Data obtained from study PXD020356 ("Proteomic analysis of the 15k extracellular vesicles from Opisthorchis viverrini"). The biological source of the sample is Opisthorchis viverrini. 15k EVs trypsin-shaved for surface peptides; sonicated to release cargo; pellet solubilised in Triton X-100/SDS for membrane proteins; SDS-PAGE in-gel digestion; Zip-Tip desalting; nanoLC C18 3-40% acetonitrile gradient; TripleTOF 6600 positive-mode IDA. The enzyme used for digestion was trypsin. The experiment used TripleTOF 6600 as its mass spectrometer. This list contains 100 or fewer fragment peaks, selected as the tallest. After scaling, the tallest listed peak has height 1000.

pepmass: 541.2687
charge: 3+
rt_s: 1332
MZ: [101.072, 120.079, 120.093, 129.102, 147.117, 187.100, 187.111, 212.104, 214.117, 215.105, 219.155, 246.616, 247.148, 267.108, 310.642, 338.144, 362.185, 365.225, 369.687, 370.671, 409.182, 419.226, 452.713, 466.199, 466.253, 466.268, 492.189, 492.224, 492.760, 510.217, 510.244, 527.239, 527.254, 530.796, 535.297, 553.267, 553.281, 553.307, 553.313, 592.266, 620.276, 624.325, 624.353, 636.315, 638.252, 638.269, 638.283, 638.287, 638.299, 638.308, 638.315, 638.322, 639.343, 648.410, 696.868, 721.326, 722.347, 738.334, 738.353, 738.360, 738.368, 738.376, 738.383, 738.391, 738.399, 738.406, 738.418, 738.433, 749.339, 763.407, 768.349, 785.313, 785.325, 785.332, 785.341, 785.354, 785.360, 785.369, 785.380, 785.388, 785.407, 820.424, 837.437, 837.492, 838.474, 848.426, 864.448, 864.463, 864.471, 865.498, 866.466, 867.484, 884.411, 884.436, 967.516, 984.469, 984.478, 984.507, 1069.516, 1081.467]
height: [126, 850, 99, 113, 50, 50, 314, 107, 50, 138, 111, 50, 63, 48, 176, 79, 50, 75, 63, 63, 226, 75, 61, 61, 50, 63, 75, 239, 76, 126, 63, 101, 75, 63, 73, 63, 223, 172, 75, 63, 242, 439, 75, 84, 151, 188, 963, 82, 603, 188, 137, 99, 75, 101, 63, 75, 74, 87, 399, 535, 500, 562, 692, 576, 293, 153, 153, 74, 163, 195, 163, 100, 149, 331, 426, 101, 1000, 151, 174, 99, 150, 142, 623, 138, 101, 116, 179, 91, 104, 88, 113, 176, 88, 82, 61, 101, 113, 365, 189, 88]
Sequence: HEAATQFVNASTAFK - confident, 99%
Error: -3.3 ppm
Cleavages seen: 11 of 14
Measured neutral mass: 1620.784 Da
Order not shown by the fragments: H1-E2, T5-Q6, A13-F14
Ion assignments:
365.225	y3
466.268	y4
553.307	y5
624.325	y6
738.376	y7
369.687	y7²⁺
837.437	y8
419.226	y8²⁺
984.507	y9
492.760	y9²⁺
267.108	b2
338.144	b3
409.182	b4
638.287	b6
785.360	b7
884.436	b8
1069.516	b10
738.353	b14²⁺
129.102	y1-H2O
535.297	y5-H2O
820.424	y8-NH3
492.224	b5-H2O
246.616	b5-H2O²⁺
620.276	b6-H2O
310.642	b6-H2O²⁺
101.072	Imm-Q
120.079	Imm-F